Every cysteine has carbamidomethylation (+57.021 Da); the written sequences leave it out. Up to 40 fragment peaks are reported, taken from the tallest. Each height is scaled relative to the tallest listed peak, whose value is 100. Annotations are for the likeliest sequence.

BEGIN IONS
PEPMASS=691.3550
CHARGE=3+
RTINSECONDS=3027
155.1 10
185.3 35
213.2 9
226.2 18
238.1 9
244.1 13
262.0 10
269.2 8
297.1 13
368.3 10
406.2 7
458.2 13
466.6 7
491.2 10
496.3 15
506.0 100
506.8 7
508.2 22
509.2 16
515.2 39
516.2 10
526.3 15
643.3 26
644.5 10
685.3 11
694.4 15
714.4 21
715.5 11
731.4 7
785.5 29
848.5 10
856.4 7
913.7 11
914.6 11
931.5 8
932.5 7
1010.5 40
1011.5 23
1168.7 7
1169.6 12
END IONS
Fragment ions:
b3-H2O 226.2
b3 244.1
y2 262.0
y4 458.2
y11++ 506.0
b6-H2O 508.2
y5 515.2
y5 iso1 516.2
b6 526.3
y6 643.3
b8 694.4
y7 714.4
y8 785.5
b10 848.5
y10 913.7
b11-H2O 931.5
y11 1010.5
y11 iso1 1011.5
Top hit: EGGPNAPAPGTLPGAAAQGPVSR
Probability correct: 0.99
Theoretical neutral mass: 2071.0447 Da
Intensity explained: 64%
Cleavages seen: 12 of 22
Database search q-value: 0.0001
Protein: Membrane protein insertase YidC (yidC, A9W590)
Position in protein: 61-83
Protein's organism: Methylorubrum extorquens
Residues whose order the peaks leave open: E1-G3, P4-A6, P7-A8, P9-G10, T11-L12, G14-A15, P20-V21, S22-R23

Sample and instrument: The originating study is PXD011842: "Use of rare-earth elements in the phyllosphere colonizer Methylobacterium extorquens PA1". The origin of the sample is Methylorubrum extorquens PA1. Cells lysed in 8 M urea by sonication, reduced with TCEP, alkylated with iodoacetamide, trypsin-digested, C18-desalted; nanoLC on a 50 cm EASY-Spray C18 column, Orbitrap Fusion DDA top-speed with HCD and ion-trap MS2. The sample: strain: PA1; material: bacterial cells. Protease used: trypsin. Instrument: Orbitrap Fusion (fragmentation by HCD). Fragment tolerance: 0.5 m/z.